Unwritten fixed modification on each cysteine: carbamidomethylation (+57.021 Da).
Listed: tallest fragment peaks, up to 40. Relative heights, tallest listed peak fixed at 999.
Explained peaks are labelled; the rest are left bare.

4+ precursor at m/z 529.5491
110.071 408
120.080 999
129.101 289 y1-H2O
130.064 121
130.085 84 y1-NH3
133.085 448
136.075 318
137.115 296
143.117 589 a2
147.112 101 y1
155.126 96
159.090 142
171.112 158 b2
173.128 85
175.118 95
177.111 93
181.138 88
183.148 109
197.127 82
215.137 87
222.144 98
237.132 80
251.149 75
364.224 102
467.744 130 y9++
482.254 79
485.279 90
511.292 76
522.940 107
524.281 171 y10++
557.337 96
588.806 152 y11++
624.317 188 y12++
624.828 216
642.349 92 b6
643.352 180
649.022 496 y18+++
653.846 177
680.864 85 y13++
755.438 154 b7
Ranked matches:
1. GLSVREILAELTGRKGGCAK (confidence 0.90)
Monoisotopic mass: 2114.1630 Da | Mass error: +2.0 ppm | Bond coverage: 8 of 19 | Protein match: Pyruvate dehydrogenase E1 component subunit alpha, somatic form, mitochondrial (PDHA1, P08559) | Residues: 128-147 | Measured neutral mass: 2114.167 Da | Residues the ladder does not order: G1-L2, S3-E6, T12-A19

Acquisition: Sample organism: Homo sapiens. Experimental condition: material: primary proximal tubular epithelial cells; method: SILAC spike-in (heavy reference), Q Exactive. MS2 fragmentation method: HCD.